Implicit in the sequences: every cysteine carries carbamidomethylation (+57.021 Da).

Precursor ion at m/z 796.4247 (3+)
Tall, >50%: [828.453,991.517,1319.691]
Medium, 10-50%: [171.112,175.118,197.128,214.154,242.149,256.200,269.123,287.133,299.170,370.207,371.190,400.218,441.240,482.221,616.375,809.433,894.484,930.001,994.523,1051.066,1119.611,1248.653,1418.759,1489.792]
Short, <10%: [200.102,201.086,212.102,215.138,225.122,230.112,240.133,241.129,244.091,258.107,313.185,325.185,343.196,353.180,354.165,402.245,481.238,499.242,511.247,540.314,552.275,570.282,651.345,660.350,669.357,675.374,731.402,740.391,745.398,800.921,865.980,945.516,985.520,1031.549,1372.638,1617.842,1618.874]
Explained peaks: 175.12: y1 +R, 402.25: y4 +GAV, 616.38: y6 +TL, 731.40: y7 +D, 828.45: y8 +P, 991.52: y9 +Y, 1119.61: y10 +K, 1248.65: y11 +E, 1319.69: y12 +A, 660.35: y12++, 1418.76: y13 +V, 1489.79: y14 +A, 745.40: y14++, 1617.84: y15 +Q, 809.43: y15++, 865.98: y16++ +L, 894.48: y17++ +G, 930.00: y18++ +A, 994.52: y19++ +E, 1051.07: y20++ +L, 287.13: b3 +GTQ, 400.22: b4 +L, 651.35: y12-H2O++, 800.92: y15-NH3++, 985.52: y19-H2O++, 269.12: b3-H2O, 511.25: b5-H2O, 171.11: internal-GL, 197.13: internal-TL-H2O, 200.10: internal-QA, 201.09: internal-EA, 212.10: internal-TQ-H2O, 214.15: internal-QL-CO, 215.14: internal-TL, 230.11: internal-TQ, 242.15: internal-QL, 258.11: internal-EAG, 299.17: internal-GLQ, 313.19: internal-LQA, 325.19: internal-TQL-H2O, 343.20: internal-TQL, 353.18: internal-QLE-H2O, 370.21: internal-AGLQ, 371.19: internal-QLE
Top candidate: GTQLEAGLQAVAEKYPDTLGAVR
Assignment confidence: 0.99
Alternatives: none
Monoisotopic mass: 2386.2492 Da
Bonds covered: 17 of 22
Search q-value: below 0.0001
Protein: acetylornithine transaminase (PHATRDRAFT_50577, B7GEJ6)
Precursor neutral mass: 2386.252 Da
Order not fixed by the main ion series: G1-Q3, T18-L19, G20-V22

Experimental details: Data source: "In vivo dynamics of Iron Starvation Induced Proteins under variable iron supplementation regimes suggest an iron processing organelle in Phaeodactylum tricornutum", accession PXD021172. Taxon: Phaeodactylum tricornutum. The sample: material: cells. Protease for the digest: trypsin. Measurements were performed with Q Exactive Plus as the instrument.